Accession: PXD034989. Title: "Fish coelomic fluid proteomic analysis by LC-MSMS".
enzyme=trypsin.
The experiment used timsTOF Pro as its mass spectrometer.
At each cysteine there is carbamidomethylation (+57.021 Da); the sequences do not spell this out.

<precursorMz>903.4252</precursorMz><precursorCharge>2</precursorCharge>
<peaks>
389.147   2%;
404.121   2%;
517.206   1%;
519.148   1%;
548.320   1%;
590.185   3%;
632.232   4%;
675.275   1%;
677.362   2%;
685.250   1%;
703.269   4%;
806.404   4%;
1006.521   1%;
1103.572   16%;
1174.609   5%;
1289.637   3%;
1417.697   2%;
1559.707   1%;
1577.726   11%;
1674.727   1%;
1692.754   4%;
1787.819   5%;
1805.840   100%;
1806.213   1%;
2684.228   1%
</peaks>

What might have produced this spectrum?
IDCQDAPTVEECIKK
How sure: almost certain, 99%

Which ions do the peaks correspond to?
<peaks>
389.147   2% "b3";
404.121   2% "DCQ internal";
517.206   1% "b4";
519.148   1% "DCQD internal";
548.320   1% "y4";
590.185   3% "unknown";
632.232   4% "b5";
675.275   1% "a6";
677.362   2% "y5";
685.250   1% "unknown";
703.269   4% "b6";
806.404   4% "y6";
1006.521   1% "y8";
1103.572   16% "y9";
1174.609   5% "y10";
1289.637   3% "y11";
1417.697   2% "y12";
1559.707   1% "y13-H2O";
1577.726   11% "y13";
1674.727   1% "y14-H2O";
1692.754   4% "y14";
1787.819   5% "unknown";
1805.840   100% "prec";
1806.213   1% "unknown";
2684.228   1% "unknown"
</peaks>

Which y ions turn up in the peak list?
y4, y5, y6, y8, y9, y10, y11, y12, y13 and y14.